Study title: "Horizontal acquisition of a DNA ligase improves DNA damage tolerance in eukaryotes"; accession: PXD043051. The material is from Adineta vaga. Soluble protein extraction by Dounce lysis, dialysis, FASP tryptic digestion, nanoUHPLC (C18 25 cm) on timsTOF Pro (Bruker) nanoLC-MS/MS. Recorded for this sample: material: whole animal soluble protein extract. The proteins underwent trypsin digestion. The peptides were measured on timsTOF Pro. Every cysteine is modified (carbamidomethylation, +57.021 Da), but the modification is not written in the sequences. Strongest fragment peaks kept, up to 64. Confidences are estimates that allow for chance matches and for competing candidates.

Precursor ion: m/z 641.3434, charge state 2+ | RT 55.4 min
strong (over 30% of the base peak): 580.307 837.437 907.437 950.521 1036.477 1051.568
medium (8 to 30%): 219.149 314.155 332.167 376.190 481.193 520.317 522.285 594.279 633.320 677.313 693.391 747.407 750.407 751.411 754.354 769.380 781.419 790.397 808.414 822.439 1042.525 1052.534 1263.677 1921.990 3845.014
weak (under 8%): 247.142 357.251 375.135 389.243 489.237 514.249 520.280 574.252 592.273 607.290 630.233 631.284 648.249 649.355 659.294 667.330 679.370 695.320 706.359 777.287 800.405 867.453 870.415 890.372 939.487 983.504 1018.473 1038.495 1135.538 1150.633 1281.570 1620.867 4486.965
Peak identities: y3 (357.251), y4 (520.317), y5 (649.355), y6 (750.407), y7 (837.437), y8 (950.521), y9 (1051.568), y10 (1150.633), b3 (332.167), b6 (633.320), b3-H2O (314.155), b8-H2O (907.437), internal-STEY (481.193)
Interpretation: MVTLSTEYLPK (99%)
Mods: none; Theoretical neutral mass: 1280.6686 Da; Backbone bonds with an ion: 8 of 10; Observed mass: 1280.672 Da